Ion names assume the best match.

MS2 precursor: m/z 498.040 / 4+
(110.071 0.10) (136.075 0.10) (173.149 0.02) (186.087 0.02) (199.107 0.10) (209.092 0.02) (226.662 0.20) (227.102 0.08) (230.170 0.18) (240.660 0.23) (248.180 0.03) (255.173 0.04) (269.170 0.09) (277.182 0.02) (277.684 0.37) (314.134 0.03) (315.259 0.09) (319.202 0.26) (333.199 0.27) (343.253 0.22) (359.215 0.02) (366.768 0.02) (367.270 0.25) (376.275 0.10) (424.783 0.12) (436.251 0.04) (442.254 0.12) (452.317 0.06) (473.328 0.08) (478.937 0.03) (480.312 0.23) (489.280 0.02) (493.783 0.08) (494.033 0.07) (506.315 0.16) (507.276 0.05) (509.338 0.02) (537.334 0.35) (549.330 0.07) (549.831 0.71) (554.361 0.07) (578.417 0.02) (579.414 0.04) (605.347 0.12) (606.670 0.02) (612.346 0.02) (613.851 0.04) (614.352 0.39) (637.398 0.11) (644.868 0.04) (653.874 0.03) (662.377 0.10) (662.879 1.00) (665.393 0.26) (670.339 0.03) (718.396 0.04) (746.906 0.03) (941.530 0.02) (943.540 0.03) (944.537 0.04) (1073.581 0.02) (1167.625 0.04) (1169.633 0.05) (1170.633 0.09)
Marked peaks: imm. H = 110.071 | imm. Y = 136.075 | internal-GQ = 186.087 | internal-PE-CO = 199.107 | internal-PE-H2O = 209.092 | internal-PE = 227.102 | intact tag = 230.170 | b(2)(2+) = 240.660 | b(3)(2+) = 269.170 | internal-PES = 314.134 | a(1) = 315.259 | b(4)(2+) = 333.199 | b(1) = 343.253 | y(2)(2+) = 367.270 | y(1) = 376.275 | y(3)(2+) = 424.783 | y(7)(3+) = 442.254 | a(2) = 452.317 | b(2) = 480.312 | parent-NH3(4+) = 493.783 | parent-NH3(4+) iso1 = 494.033 | y(4)(2+) = 506.315 | a(3) = 509.338 | b(3) = 537.334 | y(5)(2+) = 549.831 | y(6)-H2O(2+) = 605.347 | y(6)(2+) = 614.352 | a(4) = 637.398 | y(7)-H2O(2+) = 653.874 | y(7)(2+) = 662.879 | b(4) = 665.393 | y(8)-NH3(2+) = 718.396 | y(9)-NH3(2+) = 746.906
Best hit: (+229.16)-LHGQPESYDK(+229.16)K(+229.16)
Confidence in the match: almost certain, 99%
Lower-ranked matches: none
Mods: a TMT 6/10/11-plex tag on the N-terminus, a TMT 6/10/11-plex tag on K10 and a TMT 6/10/11-plex tag on K11 | Chemical formula: C81[13C]12H148N19[15N]3O25 | Monoisotopic mass: 1988.1300 Da | Intensity explained: 75% | From protein: calcium/calmodulin-dependent protein kinase (CTHT_0057770, G0SCM6) | Protein positions: 10-20 | Protein's organism: Chaetomium thermophilum | Precursor neutral mass: 1988.131 Da

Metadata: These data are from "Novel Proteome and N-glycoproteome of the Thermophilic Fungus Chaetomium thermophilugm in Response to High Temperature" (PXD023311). The sample under study is from Thermochaetoides thermophila. The proteins had been digested by trypsin. Spectra were acquired by HCD fragmentation; the instrument was Q Exactive Plus.